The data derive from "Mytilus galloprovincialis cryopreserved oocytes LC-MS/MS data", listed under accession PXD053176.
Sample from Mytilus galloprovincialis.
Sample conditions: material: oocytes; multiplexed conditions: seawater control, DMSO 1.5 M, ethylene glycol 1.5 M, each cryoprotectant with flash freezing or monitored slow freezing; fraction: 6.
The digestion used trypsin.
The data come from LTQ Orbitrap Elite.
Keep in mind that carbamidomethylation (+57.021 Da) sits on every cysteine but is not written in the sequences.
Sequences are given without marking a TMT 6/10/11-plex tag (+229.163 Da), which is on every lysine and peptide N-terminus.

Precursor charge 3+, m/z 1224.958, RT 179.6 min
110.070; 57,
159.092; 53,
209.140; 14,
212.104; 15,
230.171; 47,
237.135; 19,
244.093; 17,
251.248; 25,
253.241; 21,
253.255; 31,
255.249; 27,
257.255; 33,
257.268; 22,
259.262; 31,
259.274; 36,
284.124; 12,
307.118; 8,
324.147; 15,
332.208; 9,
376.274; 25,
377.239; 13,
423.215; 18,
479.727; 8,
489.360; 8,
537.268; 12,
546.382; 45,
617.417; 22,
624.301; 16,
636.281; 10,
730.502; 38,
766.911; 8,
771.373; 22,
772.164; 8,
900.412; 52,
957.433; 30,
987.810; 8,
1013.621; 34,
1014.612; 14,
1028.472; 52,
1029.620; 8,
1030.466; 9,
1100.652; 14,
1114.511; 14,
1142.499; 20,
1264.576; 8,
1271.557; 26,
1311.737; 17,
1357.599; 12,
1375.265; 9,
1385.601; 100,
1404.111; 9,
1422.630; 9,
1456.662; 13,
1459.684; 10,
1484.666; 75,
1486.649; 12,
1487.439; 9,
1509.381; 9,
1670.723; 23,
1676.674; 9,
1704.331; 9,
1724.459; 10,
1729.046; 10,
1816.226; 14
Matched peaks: {"376.274": "y1 +K", "489.360": "y2 +L", "546.382": "y3 +G", "617.417": "y4 +A", "730.502": "y5 +L", "1013.621": "y8 +PAD", "1100.652": "y9 +S", "1311.737": "y11 +PN", "377.239": "b1 +F", "537.268": "b2 +C", "624.301": "b3 +S", "771.373": "b4 +F", "900.412": "b5 +E", "957.433": "b6 +G", "1028.472": "b7 +A", "1271.557": "b9 +NE", "1385.601": "b10 +N", "1484.666": "b11 +V", "1357.599": "a10", "209.140": "int. HV-28", "212.104": "int. NP", "237.135": "int. HV", "244.093": "int. NE", "284.124": "int. PAD", "324.147": "int. WH", "423.215": "int. VWH", "110.070": "imm(H)", "159.092": "imm(W)", "230.171": "whole tag"}
Assignment: FCSFEGANENVWHVLEVNPNSPADLAGLK
Match confidence: 99%
PTMs: only the fixed ones; Chemical formula: C159[13C]8H252N40[15N]2O49S; Theoretical neutral mass: 3671.8448 Da; Explained intensity: 63%; Cleavages seen: 18 of 28; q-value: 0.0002; Protein: PDZ GRASP-type domain-containing protein (MGAL_10B008365, A0A8B6BRR1); Protein positions: 102-130; Taxon: Mytilus galloprovincialis; Residues whose order the peaks leave open: N8-E9, W12-N18, P19-N20, P22-D24